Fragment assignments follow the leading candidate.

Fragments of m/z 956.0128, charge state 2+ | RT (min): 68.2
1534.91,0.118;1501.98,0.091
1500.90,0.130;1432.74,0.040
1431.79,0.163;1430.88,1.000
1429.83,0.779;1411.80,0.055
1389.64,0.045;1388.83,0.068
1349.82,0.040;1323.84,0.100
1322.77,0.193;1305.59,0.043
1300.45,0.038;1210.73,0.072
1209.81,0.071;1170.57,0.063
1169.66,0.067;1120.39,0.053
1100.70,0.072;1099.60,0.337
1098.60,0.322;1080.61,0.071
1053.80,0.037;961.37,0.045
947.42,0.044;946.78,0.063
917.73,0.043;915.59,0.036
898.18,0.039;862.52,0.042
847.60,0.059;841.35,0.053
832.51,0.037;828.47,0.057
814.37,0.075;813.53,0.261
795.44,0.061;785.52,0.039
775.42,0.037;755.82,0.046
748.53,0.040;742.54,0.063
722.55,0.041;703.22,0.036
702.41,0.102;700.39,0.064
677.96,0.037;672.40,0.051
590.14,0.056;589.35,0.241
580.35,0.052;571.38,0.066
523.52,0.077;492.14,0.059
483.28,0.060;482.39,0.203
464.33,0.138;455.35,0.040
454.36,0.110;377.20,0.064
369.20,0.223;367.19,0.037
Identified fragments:
| m/z | ion |
|---|---|
| 377.20 | y3 |
| 454.36 | a5 |
| 464.33 | b5-18 |
| 482.39 | b5 |
| 483.28 | b5 iso1 |
| 571.38 | y5-18 |
| 589.35 | y5 |
| 702.41 | y6 |
| 703.22 | y6 iso1 |
| 742.54 | b7 |
| 785.52 | a8 |
| 795.44 | b8-18 |
| 813.53 | b8 |
| 1098.60 | y10 |
| 1169.66 | y11 |
| 1170.57 | y11 iso1 |
| 1209.81 | b12 |
| 1322.77 | b13 |
| 1323.84 | b13 iso1 |
| 1411.80 | y13-18 |
| 1429.83 | y13 |
| 1500.90 | y14 |
| 1501.98 | y14 iso1 |
| 1534.91 | b15 |
Candidate sequences:
1. LPSLAPYAPGLELPN(deam)TEK (98%)
Modifications: deamidation on N15
Formula: C88H139N19O28
Precursor mass error: +3.8 ppm
Intensity explained: 49%
Backbone bonds with an ion: 7 of 17
Measured neutral mass: 1910.011 Da
Order not fixed by the main ion series: L1-L4, P6-Y7, P9-E12, P14-N15, T16-K18

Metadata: The sample material stems from Cutibacterium granulosum DSM 20700. Proteins were subjected to digestion with trypsin. Instrument: Orbitrap Fusion Lumos; fragmentation: CID. MS2 resolution: low (0.5 m/z tolerance).